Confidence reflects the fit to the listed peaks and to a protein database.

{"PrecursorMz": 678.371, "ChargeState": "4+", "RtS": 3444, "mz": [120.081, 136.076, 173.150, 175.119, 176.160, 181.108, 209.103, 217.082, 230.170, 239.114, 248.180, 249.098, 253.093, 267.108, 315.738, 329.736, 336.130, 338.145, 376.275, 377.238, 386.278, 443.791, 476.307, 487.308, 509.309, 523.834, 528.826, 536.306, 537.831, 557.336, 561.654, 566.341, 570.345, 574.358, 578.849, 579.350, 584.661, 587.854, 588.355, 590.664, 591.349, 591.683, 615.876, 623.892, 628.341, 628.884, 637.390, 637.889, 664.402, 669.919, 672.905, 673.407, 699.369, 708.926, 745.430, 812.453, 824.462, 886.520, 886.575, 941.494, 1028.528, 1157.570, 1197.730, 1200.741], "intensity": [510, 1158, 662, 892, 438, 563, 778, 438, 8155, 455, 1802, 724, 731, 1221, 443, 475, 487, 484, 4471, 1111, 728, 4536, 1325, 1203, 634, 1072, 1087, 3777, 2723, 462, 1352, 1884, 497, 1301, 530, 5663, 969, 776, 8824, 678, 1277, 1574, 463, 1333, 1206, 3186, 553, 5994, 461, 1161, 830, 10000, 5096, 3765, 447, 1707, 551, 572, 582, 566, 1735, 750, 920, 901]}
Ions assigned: 673.407: b9^2 | 588.355: b7^2 | 230.170: tag ion | 637.889: b8^2 | 579.350: b7-18^2 | 699.369: y3 | 443.791: b4^2 | 376.275: y1 | 536.306: y2 | 708.926: b10^2 | 628.884: b8-18^2 | 537.831: b6^2 | 1028.528: y6 | 812.453: y4 | 561.654: b12^3 | 267.108: internal HE | 487.308: b5^2 | 136.076: immonium Y | 528.826: b6-18^2 | 209.103: internal AH | 1157.570: y7 | 386.278: b3^2 | 249.098: internal HE-18 | 590.664: b13^3 | 886.575: b4 | 941.494: y5 | 181.108: internal AH-28 | 338.145: internal AHE | 329.736: b2^2 | 664.402: b9-18^2 | 239.114: internal HE-28 | 217.082: internal ES
Best match: [TMT6plex]-K[TMT6plex]ALDSTTVAAHESEIYC[Carbamidomethyl]K[TMT6plex]
Assignment confidence: 99%
Elemental formula: C110[13C]12H199N26[15N]3O37S | Calculated monoisotopic mass: 2709.4616 Da | Intensity explained: 75% | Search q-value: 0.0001 | Source protein: Cysteine and glycine-rich protein 3 (Csrp3, P50462) | Protein positions: 42-59 | Organism: Mus musculus | Neutral mass: 2709.455 Da

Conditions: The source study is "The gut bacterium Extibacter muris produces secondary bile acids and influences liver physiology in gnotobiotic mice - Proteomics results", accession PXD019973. The origin of the sample is Mus musculus. Recorded for this sample: material: liver. Digestion of the proteins employed trypsin. The instrument in this experiment was Q Exactive HF.